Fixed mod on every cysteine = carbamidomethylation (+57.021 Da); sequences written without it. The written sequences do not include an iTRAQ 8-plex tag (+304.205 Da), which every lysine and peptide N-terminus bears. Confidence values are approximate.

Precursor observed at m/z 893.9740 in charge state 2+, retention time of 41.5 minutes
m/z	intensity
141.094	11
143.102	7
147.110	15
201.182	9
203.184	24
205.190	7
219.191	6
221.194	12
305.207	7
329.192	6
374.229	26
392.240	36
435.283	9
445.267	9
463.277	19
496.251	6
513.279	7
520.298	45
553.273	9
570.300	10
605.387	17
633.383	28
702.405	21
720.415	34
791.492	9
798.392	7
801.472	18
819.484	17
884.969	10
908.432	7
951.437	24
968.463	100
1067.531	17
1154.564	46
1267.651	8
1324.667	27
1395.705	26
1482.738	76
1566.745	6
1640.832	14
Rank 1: SAGISVPGPM(ox)GPSGPR (confidence 65%) / SAGISVP(ox)GPMGPSGPR (confidence 30%)
The peaks do not settle the modification site.
Source protein: Alpha1 chain of type I collagen (COL1A1, A0A1S7J210)
Taxon: Sus scrofa
Measured neutral mass: 1785.933 Da
Peak identities, taking the likeliest candidate:
329.192 y3
513.279 y5
570.300 y6
968.463 y10
1067.531 y11
1154.564 y12
1267.651 y13
1324.667 y14
1395.705 y15
392.240 b1
463.277 b2
520.298 b3
633.383 b4
720.415 b5
819.484 b6
496.251 y5-NH3
553.273 y6-NH3
951.437 y10-NH3
445.267 b2-H2O
702.405 b5-H2O
801.472 b6-H2O
435.283 a2
791.492 a6
884.969 prec-H2O++

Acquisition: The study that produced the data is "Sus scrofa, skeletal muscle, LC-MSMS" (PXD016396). The biological material was derived from Sus scrofa domesticus. Sample details: run type: fraction series; strain: Duroc x Landrace x Large White crossbred; material: longissimus dorsi skeletal muscle; multiplexed diets: control (1.31% lysine), lysine deficiency (0.83% lysine), lysine rescue, pooled reference; fraction: 8. Protein cleavage by trypsin. For these measurements the instrument was Orbitrap Fusion and fragmentation was done by HCD.